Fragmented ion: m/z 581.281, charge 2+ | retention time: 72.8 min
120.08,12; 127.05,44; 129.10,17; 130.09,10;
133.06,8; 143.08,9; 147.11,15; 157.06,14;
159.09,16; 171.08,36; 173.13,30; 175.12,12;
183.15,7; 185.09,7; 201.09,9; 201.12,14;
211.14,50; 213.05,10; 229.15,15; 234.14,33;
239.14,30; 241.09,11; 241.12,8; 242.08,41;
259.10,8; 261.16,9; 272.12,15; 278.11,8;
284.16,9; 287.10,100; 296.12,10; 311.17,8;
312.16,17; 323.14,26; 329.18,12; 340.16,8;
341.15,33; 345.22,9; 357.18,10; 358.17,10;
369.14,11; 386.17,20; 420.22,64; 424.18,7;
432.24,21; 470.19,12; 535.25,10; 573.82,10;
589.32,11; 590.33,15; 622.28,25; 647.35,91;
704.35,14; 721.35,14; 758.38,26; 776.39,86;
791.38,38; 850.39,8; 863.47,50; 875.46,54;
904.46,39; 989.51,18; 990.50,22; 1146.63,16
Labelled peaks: y(1) (147.11) | y(2) (234.14) | y(3) (420.22) | y(5) (590.33) | y(6) (647.35) | y(7) (776.39) | y(8) (875.46) | y(9) (989.51) | b(2) (287.10) | b(3) (386.17) | y(1)-18 (129.10) | y(1)-17 (130.09) | y(7)-18 (758.38) | b(3)-17 (369.14) | a(2) (259.10) | a(3) (358.17) | internal EGGI (357.18) | immonium W (159.09)
Top candidate: [+57.0215]-DNVEGGIWSK
Probability correct: 0.80
Runners-up: D[+57.0215]NVEGGIWSK, probability 0.05
From protein: Target of Nesh-SH3 (ABI3BP, Q7Z7G0); Organism: Homo sapiens; Observed mass: 1160.547 Da

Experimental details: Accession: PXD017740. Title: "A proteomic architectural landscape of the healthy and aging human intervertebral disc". The sample analysed here came from Homo sapiens. Spatial proteomics of human lumbar intervertebral discs from a young and an aged cadaver, sampling 11 locations (outer and inner annulus fibrosus, nucleus pulposus and transition zone) across three disc levels to build a reference proteome and describe age-related changes. Conditions of this sample: material: intervertebral disc; extract: 4M guanidine hydrochloride extract, tryptic peptides; fraction: high pH reversed-phase fraction 2. Digest: trypsin. Note that the data were acquired on Orbitrap Fusion Lumos with HCD fragmentation.